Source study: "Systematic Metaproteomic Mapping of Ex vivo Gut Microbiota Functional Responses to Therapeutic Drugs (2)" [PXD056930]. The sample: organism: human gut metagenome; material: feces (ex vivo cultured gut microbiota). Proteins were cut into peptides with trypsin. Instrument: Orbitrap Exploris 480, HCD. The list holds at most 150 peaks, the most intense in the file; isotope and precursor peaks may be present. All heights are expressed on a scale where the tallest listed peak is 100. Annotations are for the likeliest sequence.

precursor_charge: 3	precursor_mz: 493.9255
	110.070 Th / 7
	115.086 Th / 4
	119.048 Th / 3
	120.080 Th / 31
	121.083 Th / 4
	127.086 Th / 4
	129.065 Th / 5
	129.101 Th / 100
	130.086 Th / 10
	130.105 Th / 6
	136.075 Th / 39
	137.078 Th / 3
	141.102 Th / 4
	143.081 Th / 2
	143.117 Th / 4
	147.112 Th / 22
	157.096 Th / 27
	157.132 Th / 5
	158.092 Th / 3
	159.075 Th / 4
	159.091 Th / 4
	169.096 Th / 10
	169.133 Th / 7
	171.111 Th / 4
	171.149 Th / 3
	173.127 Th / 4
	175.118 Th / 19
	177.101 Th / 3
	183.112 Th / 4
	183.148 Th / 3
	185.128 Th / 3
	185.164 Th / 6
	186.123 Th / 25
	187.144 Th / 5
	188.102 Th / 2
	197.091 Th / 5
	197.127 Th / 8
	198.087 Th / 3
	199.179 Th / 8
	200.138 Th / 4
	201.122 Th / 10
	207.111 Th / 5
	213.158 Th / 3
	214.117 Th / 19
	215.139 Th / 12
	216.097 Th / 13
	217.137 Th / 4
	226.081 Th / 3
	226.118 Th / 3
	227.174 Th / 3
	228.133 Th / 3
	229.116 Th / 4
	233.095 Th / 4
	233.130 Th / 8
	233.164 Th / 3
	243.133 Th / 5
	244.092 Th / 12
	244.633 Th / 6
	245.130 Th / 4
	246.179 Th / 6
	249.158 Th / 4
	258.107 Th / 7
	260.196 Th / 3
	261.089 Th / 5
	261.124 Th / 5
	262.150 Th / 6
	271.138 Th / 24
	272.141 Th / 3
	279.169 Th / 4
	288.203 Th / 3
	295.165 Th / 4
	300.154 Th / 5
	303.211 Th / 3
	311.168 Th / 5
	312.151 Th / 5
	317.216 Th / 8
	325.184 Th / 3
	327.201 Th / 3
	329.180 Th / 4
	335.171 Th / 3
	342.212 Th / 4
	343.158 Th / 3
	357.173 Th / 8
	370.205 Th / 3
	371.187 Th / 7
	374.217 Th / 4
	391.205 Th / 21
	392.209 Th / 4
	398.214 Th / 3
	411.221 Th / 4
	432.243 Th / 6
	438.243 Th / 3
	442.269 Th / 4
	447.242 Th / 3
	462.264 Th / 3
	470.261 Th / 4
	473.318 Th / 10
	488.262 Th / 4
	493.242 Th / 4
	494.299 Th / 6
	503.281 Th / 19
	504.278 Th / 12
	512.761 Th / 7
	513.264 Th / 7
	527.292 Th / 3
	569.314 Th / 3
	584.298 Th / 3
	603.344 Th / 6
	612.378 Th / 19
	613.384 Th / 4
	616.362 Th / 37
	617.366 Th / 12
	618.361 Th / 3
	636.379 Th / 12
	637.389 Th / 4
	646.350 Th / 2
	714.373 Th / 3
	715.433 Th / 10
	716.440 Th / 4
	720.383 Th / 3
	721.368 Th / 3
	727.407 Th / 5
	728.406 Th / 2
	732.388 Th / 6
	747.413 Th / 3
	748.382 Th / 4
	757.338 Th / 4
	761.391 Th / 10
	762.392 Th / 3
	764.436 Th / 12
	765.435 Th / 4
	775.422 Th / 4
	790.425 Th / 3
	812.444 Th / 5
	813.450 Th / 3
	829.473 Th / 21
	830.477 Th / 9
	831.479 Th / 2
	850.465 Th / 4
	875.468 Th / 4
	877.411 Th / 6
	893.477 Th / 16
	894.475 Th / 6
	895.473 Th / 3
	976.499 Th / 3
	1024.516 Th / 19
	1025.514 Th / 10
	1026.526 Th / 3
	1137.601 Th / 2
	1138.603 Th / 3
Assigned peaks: [(175.118, "y1"), (303.211, "y2"), (473.318, "y4"), (636.379, "y5"), (764.436, "y6"), (893.477, "y7"), (447.242, "y7++"), (1024.516, "y8"), (512.761, "y8++"), (1137.601, "y9"), (214.117, "b2"), (343.158, "b3"), (158.092, "y1-NH3"), (200.138, "y3-NH3++"), (747.413, "y6-NH3"), (875.468, "y7-H2O"), (197.091, "b2-NH3"), (186.123, "a2"), (357.173, "internal NEI"), (462.264, "internal YGLK"), (136.075, "immonium Y"), (137.078, "immonium Y M+1"), (513.264, "y8++ M+1"), (765.435, "y6 M+1"), (894.475, "y7 M+1"), (895.473, "y7 M+2"), (1025.514, "y8 M+1"), (1026.526, "y8 M+2"), (1138.603, "y9 M+1")]
Call: VNEIMEQYGLKR
Confidence in the match: 99%
PTMs: none | Elemental formula: C64H106N18O20S | Calculated monoisotopic mass: 1478.7551 Da | Precursor error: -0.3 ppm | Explained intensity: 23% | Bond coverage: 9 of 11 | Precursor neutral mass: 1478.755 Da | Order taken from the database: V1-N2, G9-L10
Likely interfering peptide: GVNVLADAVK (2+), giving y1 147.112, b2 157.096, y2 246.179, b3 271.138, y3 317.216, b4 370.205, y4 432.243, y5 503.281, y6 616.362, y7 715.433, y8 829.473